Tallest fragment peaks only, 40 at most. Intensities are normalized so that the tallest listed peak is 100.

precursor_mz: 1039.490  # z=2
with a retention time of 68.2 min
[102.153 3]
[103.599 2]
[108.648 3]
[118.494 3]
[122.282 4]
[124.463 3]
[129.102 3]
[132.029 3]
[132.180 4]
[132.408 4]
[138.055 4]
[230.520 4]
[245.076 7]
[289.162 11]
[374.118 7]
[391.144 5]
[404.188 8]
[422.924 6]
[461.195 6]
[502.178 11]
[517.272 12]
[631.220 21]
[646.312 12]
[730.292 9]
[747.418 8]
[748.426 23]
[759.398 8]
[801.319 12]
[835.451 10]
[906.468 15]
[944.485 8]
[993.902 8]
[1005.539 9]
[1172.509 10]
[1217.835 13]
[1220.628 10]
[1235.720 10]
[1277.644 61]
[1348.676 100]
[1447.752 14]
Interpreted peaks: b2 at 245.076, y2 at 289.162, b3 at 374.118, y3 at 404.188, b4 at 502.178, y4 at 517.272, b5 at 631.220, y5 at 646.312, b6 at 730.292, y6 at 759.398, b7 at 801.319, y7 at 906.468, y8 at 1005.539, b11 at 1172.509, y10 at 1220.628, y11 at 1277.644, y12 at 1348.676, y13 at 1447.752
Putative peptide: DEEQEVAGSQVFLEIDNR (confidence 99%)
Modifications: none | Elemental formula: C87H136N24O35 | Theoretical neutral mass: 2076.9600 Da | Cleavages seen: 14 of 17 | Precursor neutral mass: 2076.965 Da

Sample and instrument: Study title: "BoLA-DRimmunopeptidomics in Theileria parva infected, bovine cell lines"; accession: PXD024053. Organism: Bos taurus. Was there a digestion step? No, the peptides were measured without protease treatment.